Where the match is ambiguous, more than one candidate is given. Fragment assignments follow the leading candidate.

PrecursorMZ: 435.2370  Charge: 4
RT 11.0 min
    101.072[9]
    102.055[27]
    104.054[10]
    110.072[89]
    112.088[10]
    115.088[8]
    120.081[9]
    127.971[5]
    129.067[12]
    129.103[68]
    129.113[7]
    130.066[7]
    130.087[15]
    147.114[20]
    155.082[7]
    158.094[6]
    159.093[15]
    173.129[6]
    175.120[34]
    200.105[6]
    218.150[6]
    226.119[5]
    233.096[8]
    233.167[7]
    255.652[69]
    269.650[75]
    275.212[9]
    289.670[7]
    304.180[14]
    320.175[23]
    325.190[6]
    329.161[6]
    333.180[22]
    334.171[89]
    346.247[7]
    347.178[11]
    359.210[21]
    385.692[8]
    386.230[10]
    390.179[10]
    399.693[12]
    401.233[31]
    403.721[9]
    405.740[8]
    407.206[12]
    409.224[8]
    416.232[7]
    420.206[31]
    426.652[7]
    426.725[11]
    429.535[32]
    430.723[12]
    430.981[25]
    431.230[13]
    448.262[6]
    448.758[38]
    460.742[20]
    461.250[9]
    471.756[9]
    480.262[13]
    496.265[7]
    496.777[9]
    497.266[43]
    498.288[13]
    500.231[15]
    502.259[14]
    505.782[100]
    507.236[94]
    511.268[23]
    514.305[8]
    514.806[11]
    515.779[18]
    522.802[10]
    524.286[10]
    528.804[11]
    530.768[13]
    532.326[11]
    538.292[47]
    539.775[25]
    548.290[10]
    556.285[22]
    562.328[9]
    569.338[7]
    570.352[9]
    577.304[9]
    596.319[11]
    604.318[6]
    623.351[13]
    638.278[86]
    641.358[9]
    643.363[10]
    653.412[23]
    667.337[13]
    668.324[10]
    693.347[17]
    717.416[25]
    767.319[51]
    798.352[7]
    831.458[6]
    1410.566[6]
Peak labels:
147.11 y1
275.21 y2
346.25 y3
532.33 y4
717.42 y6
359.21 y6²⁺
556.29 b5
693.35 b6
347.18 b6²⁺
403.72 b7²⁺
460.74 b8²⁺
511.27 b9²⁺
539.78 b10²⁺
129.10 y1-H2O
130.09 y1-NH3
643.36 y5-NH3
502.26 b9-H2O²⁺
530.77 b10-H2O²⁺
430.98 p-NH3⁴⁺
101.07 immonium Q
110.07 immonium H
112.09 immonium R-NH3
129.11 immonium R
159.09 immonium W
431.23 p-NH3⁴⁺ 13C
Match: NRVADHINTGQWAKK
Certainty: 99%
Molecular formula: C75H120N26O22; Theoretical neutral mass: 1736.9070 Da; Backbone bonds with an ion: 10 of 14; Protein: Phosphoserine aminotransferase (serC, A0A8S0XUR1); Position in protein: 87-101; Protein's organism: Acididesulfobacillus acetoxydans; Precursor neutral mass: 1736.919 Da
Probably mixed in: RFPHEMSGGMR [z=3] - y1 175.12, b2 304.18, b3 401.23, y4 420.21, y5 507.24, b4 538.29, y6 638.28, b5 667.34, y7 767.32

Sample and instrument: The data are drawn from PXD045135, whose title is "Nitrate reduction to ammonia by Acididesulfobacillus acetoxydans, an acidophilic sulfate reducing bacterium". Sampled organism(s): Acididesulfobacillus acetoxydans. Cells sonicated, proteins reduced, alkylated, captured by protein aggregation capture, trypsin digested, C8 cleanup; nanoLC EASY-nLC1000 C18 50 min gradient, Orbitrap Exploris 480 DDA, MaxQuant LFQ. Proteins were cut into peptides with trypsin. Fragmentation by HCD; spectra measured on Orbitrap Exploris 480.